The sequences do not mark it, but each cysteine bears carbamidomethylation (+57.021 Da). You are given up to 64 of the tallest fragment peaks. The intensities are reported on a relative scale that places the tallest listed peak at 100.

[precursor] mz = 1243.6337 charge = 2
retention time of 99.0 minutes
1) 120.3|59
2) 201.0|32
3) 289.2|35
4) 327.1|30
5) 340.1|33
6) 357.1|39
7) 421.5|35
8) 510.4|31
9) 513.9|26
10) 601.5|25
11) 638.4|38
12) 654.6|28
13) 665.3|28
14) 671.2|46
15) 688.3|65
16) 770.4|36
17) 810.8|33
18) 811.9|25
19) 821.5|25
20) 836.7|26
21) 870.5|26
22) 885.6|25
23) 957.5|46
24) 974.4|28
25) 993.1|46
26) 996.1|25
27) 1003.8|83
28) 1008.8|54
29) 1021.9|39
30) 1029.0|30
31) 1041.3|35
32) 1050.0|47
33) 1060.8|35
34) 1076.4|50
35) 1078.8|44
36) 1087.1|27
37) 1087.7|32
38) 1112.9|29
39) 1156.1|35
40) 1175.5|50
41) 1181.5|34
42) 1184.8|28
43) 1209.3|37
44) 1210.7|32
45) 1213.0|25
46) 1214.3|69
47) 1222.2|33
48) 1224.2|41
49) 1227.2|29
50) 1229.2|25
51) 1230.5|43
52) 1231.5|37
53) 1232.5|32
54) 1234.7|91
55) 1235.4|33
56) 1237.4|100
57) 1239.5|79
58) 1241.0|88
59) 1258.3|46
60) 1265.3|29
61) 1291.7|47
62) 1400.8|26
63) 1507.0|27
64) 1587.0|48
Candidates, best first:
#1 AFIENLVNWEYVEKLYGEAKA (90%)
Modified residues: none; Monoisotopic mass: 2485.2529 Da; Share of listed intensity explained: 15%; Bonds covered: 5 of 20; Protein's organism: Methylorubrum extorquens
What each peak is: 1234.7 -> parent-H2O²⁺; 688.3 -> b6; 120.3 -> immonium F; 1008.8 -> y9; 638.4 -> y6; 289.2 -> y3; 1087.7 -> b9

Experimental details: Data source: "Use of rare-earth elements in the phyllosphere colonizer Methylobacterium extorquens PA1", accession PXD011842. The origin of the sample is Methylorubrum extorquens PA1. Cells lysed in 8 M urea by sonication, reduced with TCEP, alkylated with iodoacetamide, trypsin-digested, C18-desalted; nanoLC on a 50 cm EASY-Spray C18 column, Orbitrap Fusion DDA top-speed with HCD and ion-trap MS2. The proteins underwent trypsin digestion. MS2 spectra: HCD, acquired on Orbitrap Fusion. Low-resolution MS/MS; allow 0.5 m/z on fragment masses.